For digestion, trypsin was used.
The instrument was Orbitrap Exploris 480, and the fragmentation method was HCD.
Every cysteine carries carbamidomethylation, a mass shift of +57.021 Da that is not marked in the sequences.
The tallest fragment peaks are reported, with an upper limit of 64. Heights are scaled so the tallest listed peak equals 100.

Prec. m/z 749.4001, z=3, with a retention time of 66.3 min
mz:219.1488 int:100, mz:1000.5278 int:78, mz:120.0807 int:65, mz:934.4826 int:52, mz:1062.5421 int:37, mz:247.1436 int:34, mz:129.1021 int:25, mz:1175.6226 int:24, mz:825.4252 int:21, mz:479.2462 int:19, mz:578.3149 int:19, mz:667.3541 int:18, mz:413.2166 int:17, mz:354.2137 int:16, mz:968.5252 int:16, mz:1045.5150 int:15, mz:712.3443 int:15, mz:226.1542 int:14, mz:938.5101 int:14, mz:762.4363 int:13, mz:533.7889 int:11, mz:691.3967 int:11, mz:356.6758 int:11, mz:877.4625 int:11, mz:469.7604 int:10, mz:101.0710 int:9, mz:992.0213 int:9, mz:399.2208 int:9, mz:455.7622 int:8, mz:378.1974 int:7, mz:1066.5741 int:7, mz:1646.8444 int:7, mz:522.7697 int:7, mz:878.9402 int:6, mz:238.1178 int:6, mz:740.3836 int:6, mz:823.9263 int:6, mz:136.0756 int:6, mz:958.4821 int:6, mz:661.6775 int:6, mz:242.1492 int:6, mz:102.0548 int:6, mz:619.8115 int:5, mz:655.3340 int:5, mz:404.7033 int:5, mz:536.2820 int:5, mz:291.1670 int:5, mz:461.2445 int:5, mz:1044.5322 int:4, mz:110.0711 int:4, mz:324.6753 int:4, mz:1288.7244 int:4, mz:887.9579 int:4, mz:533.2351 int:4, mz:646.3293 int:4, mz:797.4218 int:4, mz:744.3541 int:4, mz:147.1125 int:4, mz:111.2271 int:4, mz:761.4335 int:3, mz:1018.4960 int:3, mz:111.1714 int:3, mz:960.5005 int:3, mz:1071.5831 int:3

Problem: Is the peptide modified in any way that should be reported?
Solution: Yes, this peptide has oxidation on M8.

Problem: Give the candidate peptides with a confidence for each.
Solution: FVPKQPNM(ox)ILQGDAIVTSSGK
Match probability: 99%

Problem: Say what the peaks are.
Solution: 101.0710 -> imm(Q) | 120.0807 -> imm(F) | 129.1021 -> y1-H2O+ | 147.1125 -> y1+ | 219.1488 -> a2+ | 226.1542 -> internal-PK | 242.1492 -> internal-LQ | 247.1436 -> b2+ | 291.1670 -> y3+ | 354.2137 -> internal-PKQ | 378.1974 -> y4+ | 399.2208 -> internal-DAIV | 479.2462 -> y5+ | 522.7697 -> y11-H2O++ | 536.2820 -> b9++ | 578.3149 -> y6+ | 667.3541 -> y19+++ | 691.3967 -> y7+ | 712.3443 -> internal-PKQPNM(ox) | 762.4363 -> y8+ | 823.9263 -> y16++ | 877.4625 -> y9+ | 878.9402 -> y17-H2O++ | 887.9579 -> y17++ | 934.4826 -> y10+ | 958.4821 -> b8+ | 968.5252 -> y19-CH4SO++ | 992.0213 -> y19-NH3++ | 1000.5278 -> y19++ | 1044.5322 -> y11-H2O+ | 1045.5150 -> y11-NH3+ | 1062.5421 -> y11+ | 1175.6226 -> y12+ | 1288.7244 -> y13+ | 1646.8444 -> y16+